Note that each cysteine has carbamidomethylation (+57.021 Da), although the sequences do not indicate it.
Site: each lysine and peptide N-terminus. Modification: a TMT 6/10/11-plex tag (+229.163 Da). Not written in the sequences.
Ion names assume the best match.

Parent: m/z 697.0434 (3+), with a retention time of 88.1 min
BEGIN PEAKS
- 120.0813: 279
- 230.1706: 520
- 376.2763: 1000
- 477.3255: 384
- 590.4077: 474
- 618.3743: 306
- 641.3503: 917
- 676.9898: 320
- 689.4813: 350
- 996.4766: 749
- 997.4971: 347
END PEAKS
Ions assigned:
376.2763	y1 +K
477.3255	y2 +T
590.4077	y3 +L
689.4813	y4 +V
641.3503	b3 +TFY
996.4766	b6 +PEE
120.0813	immonium F
230.1706	whole tag
Candidates, best first:
- TFYPEEVSSMVLTK [strong]
Elemental formula: C90[13C]8H155N17[15N]2O28S; Calculated mass: 2088.1219 Da; Backbone bonds with an ion: 6 of 13; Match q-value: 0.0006; Source protein: Heat shock cognate 71 kDa protein (hspa8b, F1R9V3)

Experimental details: Sample species: Danio rerio. Recorded for this sample: material: testis; time: 21 days exposure. Digestion was done with trypsin. These spectra were measured on Q Exactive.